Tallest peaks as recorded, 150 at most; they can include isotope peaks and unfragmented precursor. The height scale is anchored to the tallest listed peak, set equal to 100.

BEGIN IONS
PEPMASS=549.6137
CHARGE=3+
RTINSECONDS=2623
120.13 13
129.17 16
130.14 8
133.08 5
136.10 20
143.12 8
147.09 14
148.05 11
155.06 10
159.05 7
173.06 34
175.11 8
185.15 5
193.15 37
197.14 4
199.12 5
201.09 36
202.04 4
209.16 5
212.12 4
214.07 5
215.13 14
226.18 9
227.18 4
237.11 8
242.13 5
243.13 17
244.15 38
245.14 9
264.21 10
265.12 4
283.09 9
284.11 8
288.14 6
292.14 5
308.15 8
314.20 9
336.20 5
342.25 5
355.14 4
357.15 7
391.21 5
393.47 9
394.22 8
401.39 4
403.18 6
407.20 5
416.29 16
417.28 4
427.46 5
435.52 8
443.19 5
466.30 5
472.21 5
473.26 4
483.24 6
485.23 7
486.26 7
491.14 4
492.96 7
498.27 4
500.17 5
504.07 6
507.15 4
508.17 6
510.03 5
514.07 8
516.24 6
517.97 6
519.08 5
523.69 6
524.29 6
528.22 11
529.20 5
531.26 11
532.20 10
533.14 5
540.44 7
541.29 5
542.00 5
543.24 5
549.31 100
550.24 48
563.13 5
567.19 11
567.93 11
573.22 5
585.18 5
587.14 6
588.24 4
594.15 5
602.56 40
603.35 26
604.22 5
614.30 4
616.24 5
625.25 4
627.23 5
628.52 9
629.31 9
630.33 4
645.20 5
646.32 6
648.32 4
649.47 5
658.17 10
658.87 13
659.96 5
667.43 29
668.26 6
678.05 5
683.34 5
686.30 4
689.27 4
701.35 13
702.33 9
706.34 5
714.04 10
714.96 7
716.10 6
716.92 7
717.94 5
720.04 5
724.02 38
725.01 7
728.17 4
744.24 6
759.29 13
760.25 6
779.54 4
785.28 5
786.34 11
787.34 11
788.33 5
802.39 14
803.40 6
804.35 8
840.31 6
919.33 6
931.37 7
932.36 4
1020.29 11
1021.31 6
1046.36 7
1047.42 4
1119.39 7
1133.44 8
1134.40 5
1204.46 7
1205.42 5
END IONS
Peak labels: 129.17 [y1-H2O]; 147.09 [y1]; 173.06 [a2]; 201.09 [b2]; 314.20 [b3]; 416.29 [y3]; 417.28 [y3+i]; 443.19 [b4]; 466.30 [y8²⁺]; 531.26 [y4]; 602.56 [y5 or y11²⁺]; 616.24 [b12²⁺]; 667.43 [y12²⁺]; 701.35 [y6]; 724.02 [y13²⁺]; 802.39 [y7]; 803.40 [y7+i]; 931.37 [y8]; 932.36 [y8+i]; 1133.44 [y10]; 1134.40 [y10+i]; 1204.46 [y11]; 1205.42 [y11+i]
First choice: AELEASDETVADLRK 0.99
Mods: none | Chemical formula: C68H115N19O28 | Calculated monoisotopic mass: 1645.8159 Da | Precursor mass error: +2.0 ppm | Cleavages seen: 10 of 14 | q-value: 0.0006 | Source protein: Uncharacterized protein (A0A913WWE5) | Measured neutral mass: 1645.819 Da

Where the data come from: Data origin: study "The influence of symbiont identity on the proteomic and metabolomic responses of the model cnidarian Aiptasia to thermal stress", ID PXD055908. The sample was sourced from Exaiptasia diaphana. Sample details: material: host tissue fraction (symbionts removed). Digestion was done with trypsin. Spectra were acquired by HCD fragmentation; the instrument was Orbitrap Fusion Lumos. Low-resolution MS/MS; allow 0.5 m/z on fragment masses.